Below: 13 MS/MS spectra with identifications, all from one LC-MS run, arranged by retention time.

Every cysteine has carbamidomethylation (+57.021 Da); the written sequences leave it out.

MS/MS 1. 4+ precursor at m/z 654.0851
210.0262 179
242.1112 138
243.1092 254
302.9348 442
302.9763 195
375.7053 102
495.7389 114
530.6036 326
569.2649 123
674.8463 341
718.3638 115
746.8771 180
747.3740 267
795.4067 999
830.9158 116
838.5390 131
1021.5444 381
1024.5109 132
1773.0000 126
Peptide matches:
#1 NQKPSQVNGAPGSPTEPAGQKQHQK (0.90)
Modified residues: none; Elemental formula: C109H177N37O38; Monoisotopic mass: 2612.3055 Da; Measured neutral mass: 2612.311 Da
Peak labels:
242.1112 int PGS
243.1092 b2
530.6036 y15 3+
674.8463 y12 2+
718.3638 y13 2+
746.8771 y14 2+
747.3740 y14 2+ 13C
795.4067 y15 2+
830.9158 y16 2+
1021.5444 y9
1024.5109 b10

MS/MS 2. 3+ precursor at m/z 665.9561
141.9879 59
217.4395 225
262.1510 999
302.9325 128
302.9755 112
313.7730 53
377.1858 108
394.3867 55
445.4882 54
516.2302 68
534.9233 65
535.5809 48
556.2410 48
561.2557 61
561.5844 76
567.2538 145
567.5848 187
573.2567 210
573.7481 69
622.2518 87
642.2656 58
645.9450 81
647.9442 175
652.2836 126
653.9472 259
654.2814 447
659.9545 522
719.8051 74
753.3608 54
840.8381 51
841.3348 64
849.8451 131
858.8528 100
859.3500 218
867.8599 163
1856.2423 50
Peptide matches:
#1 YDDRGSRDYDRGYDSR (0.90)
Modified residues: none; Elemental formula: C81H118N28O32; Monoisotopic mass: 1994.8467 Da; Measured neutral mass: 1994.846 Da
Peak labels:
262.1510 y2
377.1858 y6 2+
516.2302 y8 2+
573.2567 y14 3+
573.7481 y9 2+
622.2518 b10 2+
659.9545 precursor-H2O 3+
719.8051 b12-H2O 2+
753.3608 y6
858.8528 b14-H2O 2+
859.3500 b14-NH3 2+
867.8599 b14 2+

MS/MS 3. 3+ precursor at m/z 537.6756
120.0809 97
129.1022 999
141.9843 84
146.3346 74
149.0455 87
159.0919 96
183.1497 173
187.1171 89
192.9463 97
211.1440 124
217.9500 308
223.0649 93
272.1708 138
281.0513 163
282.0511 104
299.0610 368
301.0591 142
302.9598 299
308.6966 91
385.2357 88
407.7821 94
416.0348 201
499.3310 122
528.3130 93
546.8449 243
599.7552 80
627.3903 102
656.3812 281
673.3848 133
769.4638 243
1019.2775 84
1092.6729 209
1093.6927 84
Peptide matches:
#1 KVYKPIILQQKPR (0.90)
Modified residues: none; Elemental formula: C76H131N21O17; Monoisotopic mass: 1610.0032 Da; Measured neutral mass: 1610.005 Da
Peak labels:
187.1171 b3-H2O 2+
211.1440 b2-NH3
272.1708 y2
308.6966 b5 2+
385.2357 y6 2+
546.8449 y9 2+
656.3812 y5
769.4638 y6

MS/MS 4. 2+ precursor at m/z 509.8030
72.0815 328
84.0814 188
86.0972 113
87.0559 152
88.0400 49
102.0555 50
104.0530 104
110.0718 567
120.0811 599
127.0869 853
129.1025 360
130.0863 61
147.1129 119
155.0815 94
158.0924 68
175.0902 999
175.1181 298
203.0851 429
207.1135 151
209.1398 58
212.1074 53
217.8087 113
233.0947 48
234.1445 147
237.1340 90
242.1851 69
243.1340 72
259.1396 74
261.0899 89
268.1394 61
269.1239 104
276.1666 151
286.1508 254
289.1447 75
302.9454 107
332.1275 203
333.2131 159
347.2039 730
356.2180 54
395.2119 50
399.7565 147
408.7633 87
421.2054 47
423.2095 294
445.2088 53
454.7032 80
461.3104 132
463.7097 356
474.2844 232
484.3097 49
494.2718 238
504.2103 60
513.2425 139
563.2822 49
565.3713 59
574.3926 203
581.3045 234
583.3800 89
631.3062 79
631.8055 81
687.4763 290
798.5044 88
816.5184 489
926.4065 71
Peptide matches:
#1 AMELLKVSK (0.99)
Modified residues: none; Elemental formula: C45H83N11O13S; Monoisotopic mass: 1017.5893 Da; Measured neutral mass: 1017.591 Da
Peak labels:
72.0815 imm V
84.0814 imm K-NH3
86.0972 imm L/I
102.0555 imm E
104.0530 imm M
129.1025 y1-H2O
130.0863 y1-NH3
147.1129 y1
175.0902 a2
203.0851 b2
234.1445 y2
332.1275 b3
333.2131 y3
356.2180 int ELL
399.7565 y7-H2O 2+
408.7633 y7 2+
445.2088 b4
461.3104 y4
474.2844 y8 2+
484.3097 int ELLK
574.3926 y5
687.4763 y6
798.5044 y7-H2O
816.5184 y7
Probable second peptide in the scan: ERHPGSFDVVHVKDANGNSFATR [z=5] - y1 175.1181, y2 276.1666, b2 286.1508, y3 347.2039, b3 423.2095, y4 494.2718, y5 581.3045, b8 926.4065

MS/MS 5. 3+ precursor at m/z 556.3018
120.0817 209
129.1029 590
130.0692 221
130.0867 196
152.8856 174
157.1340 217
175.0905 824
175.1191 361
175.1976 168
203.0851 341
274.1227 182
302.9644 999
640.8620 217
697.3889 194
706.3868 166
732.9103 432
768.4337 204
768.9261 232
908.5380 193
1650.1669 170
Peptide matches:
#1 MAAIDEKVQAVHNLK (0.90)
Modified residues: none; Elemental formula: C72H123N21O22S; Monoisotopic mass: 1665.8872 Da; Measured neutral mass: 1665.884 Da
Peak labels:
129.1029 y1-H2O
130.0867 y1-NH3
175.0905 a2
203.0851 b2
274.1227 b3
640.8620 y11 2+
697.3889 y12 2+
732.9103 y13 2+
768.4337 y14 2+
908.5380 y8

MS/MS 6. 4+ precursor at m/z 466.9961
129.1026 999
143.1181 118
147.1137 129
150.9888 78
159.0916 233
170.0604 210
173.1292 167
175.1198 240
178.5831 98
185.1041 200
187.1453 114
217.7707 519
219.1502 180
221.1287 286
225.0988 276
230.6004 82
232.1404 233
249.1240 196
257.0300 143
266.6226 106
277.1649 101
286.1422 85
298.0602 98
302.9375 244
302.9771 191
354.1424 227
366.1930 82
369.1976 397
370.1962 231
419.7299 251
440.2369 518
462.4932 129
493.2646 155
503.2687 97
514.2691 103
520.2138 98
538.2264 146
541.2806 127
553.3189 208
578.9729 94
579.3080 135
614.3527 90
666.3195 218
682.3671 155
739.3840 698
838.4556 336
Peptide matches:
#1 HSEPSKLTFVGELAHGR (0.99)
Modified residues: none; Elemental formula: C82H129N25O25; Monoisotopic mass: 1863.9591 Da; Measured neutral mass: 1863.955 Da
Peak labels:
175.1198 y1
185.1041 y3 2+
221.1287 int TF-CO
225.0988 b2
232.1404 y2
249.1240 int TF
277.1649 y5 2+
286.1422 int VGE
354.1424 b3
369.1976 y3
370.1962 y7 2+
419.7299 y8 2+
440.2369 y4
462.4932 precursor-H2O 4+
493.2646 y9 2+
514.2691 b9 2+
520.2138 b5-H2O
538.2264 b5
553.3189 y5
666.3195 b6
682.3671 y6
739.3840 y7
838.4556 y8

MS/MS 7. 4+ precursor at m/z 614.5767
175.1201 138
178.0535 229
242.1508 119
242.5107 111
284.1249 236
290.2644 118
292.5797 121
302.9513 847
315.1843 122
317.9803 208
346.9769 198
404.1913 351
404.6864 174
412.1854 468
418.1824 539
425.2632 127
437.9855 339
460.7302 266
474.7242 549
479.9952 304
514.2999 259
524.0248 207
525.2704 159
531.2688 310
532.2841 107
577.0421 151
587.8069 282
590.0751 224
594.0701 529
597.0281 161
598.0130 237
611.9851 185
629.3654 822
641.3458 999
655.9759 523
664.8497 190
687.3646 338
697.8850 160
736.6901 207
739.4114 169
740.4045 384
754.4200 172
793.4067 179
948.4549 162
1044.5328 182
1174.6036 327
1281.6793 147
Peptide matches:
#1 GNGHFQGHLLLPGEQIQPKQEK (0.90)
Modified residues: none; Elemental formula: C109H171N33O32; Monoisotopic mass: 2454.2768 Da; Measured neutral mass: 2454.278 Da
Peak labels:
242.1508 int QI
284.1249 int PGE
315.1843 y5 2+
412.1854 int PGEQ
418.1824 b8 2+
474.7242 b9 2+
514.2999 y4-H2O
525.2704 int PGEQI
531.2688 b10 2+
587.8069 b11 2+
629.3654 y5
641.3458 y11 2+
664.8497 b13 2+
697.8850 y12 2+
739.4114 y6-H2O
740.4045 y6-NH3
754.4200 y13 2+
793.4067 b15 2+
948.4549 b9
1174.6036 b11
1281.6793 y11

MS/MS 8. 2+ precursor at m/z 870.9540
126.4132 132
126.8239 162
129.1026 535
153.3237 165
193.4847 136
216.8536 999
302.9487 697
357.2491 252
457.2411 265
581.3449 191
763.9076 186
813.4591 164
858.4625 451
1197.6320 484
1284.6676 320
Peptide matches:
#1 DVKNSPLEPDTSTPLK (0.90)
Modified residues: none; Elemental formula: C75H125N19O28; Monoisotopic mass: 1739.8941 Da; Measured neutral mass: 1739.893 Da
Peak labels:
129.1026 y1-H2O
357.2491 y3
457.2411 b4
763.9076 y14 2+
858.4625 y8
1197.6320 y11
1284.6676 y12

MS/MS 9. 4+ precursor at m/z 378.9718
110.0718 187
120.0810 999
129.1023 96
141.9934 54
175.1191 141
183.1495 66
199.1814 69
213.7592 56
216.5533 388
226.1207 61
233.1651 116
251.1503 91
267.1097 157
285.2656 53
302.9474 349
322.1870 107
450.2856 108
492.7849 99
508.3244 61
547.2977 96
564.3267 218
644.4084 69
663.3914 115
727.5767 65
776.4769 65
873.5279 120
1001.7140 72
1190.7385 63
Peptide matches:
#1 FLLHEPIVNKFR (0.99)
Modified residues: none; Elemental formula: C73H113N19O16; Monoisotopic mass: 1511.8613 Da; Measured neutral mass: 1511.858 Da
Peak labels:
110.0718 imm H
120.0810 imm F
175.1191 y1
233.1651 a2
251.1503 int LH
267.1097 int HE
322.1870 y2
450.2856 y3
492.7849 y8-H2O 2+
547.2977 y4-NH3
564.3267 y4
663.3914 y5
776.4769 y6
873.5279 y7

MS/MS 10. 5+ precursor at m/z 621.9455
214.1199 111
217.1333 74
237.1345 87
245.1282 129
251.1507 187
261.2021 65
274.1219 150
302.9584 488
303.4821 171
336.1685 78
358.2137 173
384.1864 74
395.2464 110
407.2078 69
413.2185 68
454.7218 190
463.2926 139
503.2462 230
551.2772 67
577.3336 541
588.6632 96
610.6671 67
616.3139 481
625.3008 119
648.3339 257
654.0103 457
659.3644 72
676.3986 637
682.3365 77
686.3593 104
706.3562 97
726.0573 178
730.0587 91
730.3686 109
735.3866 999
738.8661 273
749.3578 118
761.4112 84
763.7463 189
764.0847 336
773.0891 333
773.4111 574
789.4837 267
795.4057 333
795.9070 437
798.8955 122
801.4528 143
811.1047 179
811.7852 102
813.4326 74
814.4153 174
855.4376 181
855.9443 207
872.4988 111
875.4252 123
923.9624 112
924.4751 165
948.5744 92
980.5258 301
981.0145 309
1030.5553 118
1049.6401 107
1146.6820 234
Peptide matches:
#1 HAEQQASRPPPPNSVIHLPFIIVNTSKK (0.90)
Modified residues: none; Elemental formula: C140H225N41O39; Monoisotopic mass: 3104.6883 Da; Measured neutral mass: 3104.691 Da
Peak labels:
214.1199 int VN
217.1333 int PF-CO
245.1282 int PF
251.1507 int IH
303.4821 b8 3+
358.2137 int LPF
395.2464 y7 2+
454.7218 b8 2+
463.2926 y4
503.2462 b9 2+
577.3336 y5
616.3139 b17 3+
654.0103 b18 3+
659.3644 y6-NH3
676.3986 y6
686.3593 b19 3+
735.3866 b20 3+
749.3578 b14 2+
773.0891 b21 3+
789.4837 y7
798.8955 b15 2+
855.4376 b16 2+
855.9443 b16 2+ 13C
923.9624 b17 2+
980.5258 b18 2+
1049.6401 y9
1146.6820 y10

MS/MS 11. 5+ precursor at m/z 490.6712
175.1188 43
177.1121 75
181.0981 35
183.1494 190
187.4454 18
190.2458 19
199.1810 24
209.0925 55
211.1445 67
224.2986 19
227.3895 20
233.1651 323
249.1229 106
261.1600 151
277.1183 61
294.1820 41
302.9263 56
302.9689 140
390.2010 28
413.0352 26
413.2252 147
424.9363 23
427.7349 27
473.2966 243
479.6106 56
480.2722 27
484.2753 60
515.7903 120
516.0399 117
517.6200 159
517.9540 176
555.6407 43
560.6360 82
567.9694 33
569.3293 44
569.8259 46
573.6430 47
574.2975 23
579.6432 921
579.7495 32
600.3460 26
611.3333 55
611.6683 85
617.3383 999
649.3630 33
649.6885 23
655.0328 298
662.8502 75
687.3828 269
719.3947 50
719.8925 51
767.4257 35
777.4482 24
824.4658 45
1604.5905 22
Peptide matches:
#1 IFEPILGEGRAEAVLLRGDHTR (0.99)
Modified residues: none; Elemental formula: C108H177N33O32; Monoisotopic mass: 2448.3237 Da; Measured neutral mass: 2448.320 Da
Peak labels:
175.1188 y1
183.1494 int PI-CO
211.1445 int PI
233.1651 a2
249.1229 int FE-CO
261.1600 b2
277.1183 int FE
390.2010 b3
413.2252 y3
427.7349 y7 2+
484.2753 y8 2+
517.6200 y14 3+
517.9540 y14 3+ 13C
560.6360 y15 3+
569.3293 y10 2+
569.8259 y10 2+ 13C
579.6432 y16 3+
617.3383 y17 3+
655.0328 y18 3+
687.3828 y19 3+

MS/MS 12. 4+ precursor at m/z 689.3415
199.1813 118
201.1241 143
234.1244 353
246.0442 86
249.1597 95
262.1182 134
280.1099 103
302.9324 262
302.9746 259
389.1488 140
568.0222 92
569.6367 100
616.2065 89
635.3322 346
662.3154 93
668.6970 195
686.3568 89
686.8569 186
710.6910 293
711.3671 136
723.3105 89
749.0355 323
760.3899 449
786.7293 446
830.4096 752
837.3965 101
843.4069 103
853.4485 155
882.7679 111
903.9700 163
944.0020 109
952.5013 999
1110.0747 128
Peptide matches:
#1 IDCFSEVPTSVFGEKLREQVEER (0.90)
Modified residues: only the fixed ones; Elemental formula: C119H188N32O41S; Monoisotopic mass: 2753.3330 Da; Measured neutral mass: 2753.337 Da
Peak labels:
201.1241 a2
389.1488 b3
635.3322 y16 3+
686.8569 y11 2+
711.3671 y18 3+
760.3899 y12 2+
853.4485 y14 2+
903.9700 y15 2+
944.0020 y16-NH3 2+
952.5013 y16 2+
1110.0747 y19 2+

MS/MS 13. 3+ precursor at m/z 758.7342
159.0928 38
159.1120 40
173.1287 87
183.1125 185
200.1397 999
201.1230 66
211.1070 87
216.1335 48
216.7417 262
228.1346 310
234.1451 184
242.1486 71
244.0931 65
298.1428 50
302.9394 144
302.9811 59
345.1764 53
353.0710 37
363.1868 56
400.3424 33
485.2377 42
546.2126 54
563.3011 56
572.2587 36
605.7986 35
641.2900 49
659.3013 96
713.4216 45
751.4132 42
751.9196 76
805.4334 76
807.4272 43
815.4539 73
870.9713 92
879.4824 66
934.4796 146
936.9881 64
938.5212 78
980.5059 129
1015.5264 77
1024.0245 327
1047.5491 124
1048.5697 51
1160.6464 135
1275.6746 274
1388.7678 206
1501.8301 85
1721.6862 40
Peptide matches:
#1 NLSSDQQLIDLLENKSLESK (0.99)
Modified residues: none; Elemental formula: C96H164N26O37; Monoisotopic mass: 2273.1751 Da; Measured neutral mass: 2273.181 Da
Peak labels:
173.1287 int LS-CO
183.1125 int LS-H2O
200.1397 a2
201.1230 int LS
211.1070 b2-NH3
216.1335 y2-H2O
228.1346 b2
234.1451 y2
242.1486 int QL
244.0931 int DQ
298.1428 b3-NH3
345.1764 y3-H2O
363.1868 y3
563.3011 y5
751.4132 y13 2+
751.9196 y13 2+ 13C
805.4334 y7
815.4539 y14 2+
870.9713 y15-NH3 2+
879.4824 y15 2+
934.4796 y8
936.9881 y16 2+
980.5059 y17 2+
1015.5264 y18-NH3 2+
1024.0245 y18 2+
1047.5491 y9
1160.6464 y10
1275.6746 y11
1388.7678 y12
1501.8301 y13

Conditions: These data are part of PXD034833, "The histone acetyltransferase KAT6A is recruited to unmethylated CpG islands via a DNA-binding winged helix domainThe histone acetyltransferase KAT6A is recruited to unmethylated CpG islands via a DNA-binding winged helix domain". Organism of origin: Homo sapiens. Sample details: strain: HEK293; material: cells; extract: FLAG immunoprecipitation. For digestion, trypsin was used. Instrument: Q Exactive HF; fragmentation: HCD.